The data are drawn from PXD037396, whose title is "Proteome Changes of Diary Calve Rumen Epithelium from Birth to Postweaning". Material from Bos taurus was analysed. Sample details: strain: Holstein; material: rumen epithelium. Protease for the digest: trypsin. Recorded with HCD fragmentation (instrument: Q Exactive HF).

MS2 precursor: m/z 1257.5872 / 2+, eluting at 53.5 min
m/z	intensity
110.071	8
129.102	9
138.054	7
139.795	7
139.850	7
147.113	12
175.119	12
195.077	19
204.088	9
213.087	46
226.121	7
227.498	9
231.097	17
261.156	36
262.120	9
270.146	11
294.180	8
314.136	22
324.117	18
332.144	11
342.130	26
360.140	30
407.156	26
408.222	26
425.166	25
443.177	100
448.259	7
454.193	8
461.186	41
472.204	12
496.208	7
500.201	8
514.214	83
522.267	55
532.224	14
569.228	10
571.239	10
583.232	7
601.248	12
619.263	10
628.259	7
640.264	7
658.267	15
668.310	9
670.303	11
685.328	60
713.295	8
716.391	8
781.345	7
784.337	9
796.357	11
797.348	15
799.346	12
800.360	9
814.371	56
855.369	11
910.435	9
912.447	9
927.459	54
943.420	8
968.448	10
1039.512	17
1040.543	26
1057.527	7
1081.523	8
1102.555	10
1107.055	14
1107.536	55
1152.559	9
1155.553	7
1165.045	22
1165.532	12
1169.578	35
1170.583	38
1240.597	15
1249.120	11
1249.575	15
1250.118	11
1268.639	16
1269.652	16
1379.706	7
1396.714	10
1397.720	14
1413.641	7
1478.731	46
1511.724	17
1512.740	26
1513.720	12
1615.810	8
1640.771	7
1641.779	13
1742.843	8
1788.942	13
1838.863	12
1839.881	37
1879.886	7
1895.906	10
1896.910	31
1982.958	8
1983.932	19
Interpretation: (ac)-STETASGPTEDQVEILEYNFNK
Confidence in the match: very high
Modified residues: acetylation on the N-terminus; Theoretical neutral mass: 2513.1446 Da; Species: Bos taurus; Order not fixed by the main ion series: S1-T2, P8-T9
Explained peaks: [(129.102, "y(1)-H2O"), (147.113, "y(1)"), (213.087, "b(2)-H2O"), (231.097, "b(2)"), (261.156, "y(2)"), (262.120, "int NF"), (332.144, "a(3)"), (342.130, "b(3)-H2O"), (360.140, "b(3)"), (407.156, "int EYN"), (408.222, "y(3)"), (443.177, "b(4)-H2O"), (461.186, "b(4)"), (472.204, "int EDQV"), (514.214, "b(5)-H2O"), (522.267, "y(4)"), (532.224, "b(5)"), (571.239, "int PTEDQ"), (601.248, "b(6)-H2O"), (619.263, "b(6)"), (658.267, "b(7)-H2O"), (668.310, "y(5)-NH3"), (670.303, "int PTEDQV"), (685.328, "y(5)"), (796.357, "y(6)-H2O"), (797.348, "y(6)-NH3"), (814.371, "y(6)"), (910.435, "y(7)-NH3"), (927.459, "y(7)"), (1040.543, "y(8)"), (1152.559, "y(9)-NH3"), (1169.578, "y(9)"), (1170.583, "y(9) iso1"), (1268.639, "y(10)"), (1269.652, "y(10) iso1"), (1379.706, "y(11)-NH3"), (1396.714, "y(11)"), (1397.720, "y(11) iso1"), (1511.724, "y(12)"), (1640.771, "y(13)"), (1641.779, "y(13) iso1"), (1838.863, "y(15)"), (1895.906, "y(16)"), (1982.958, "y(17)")]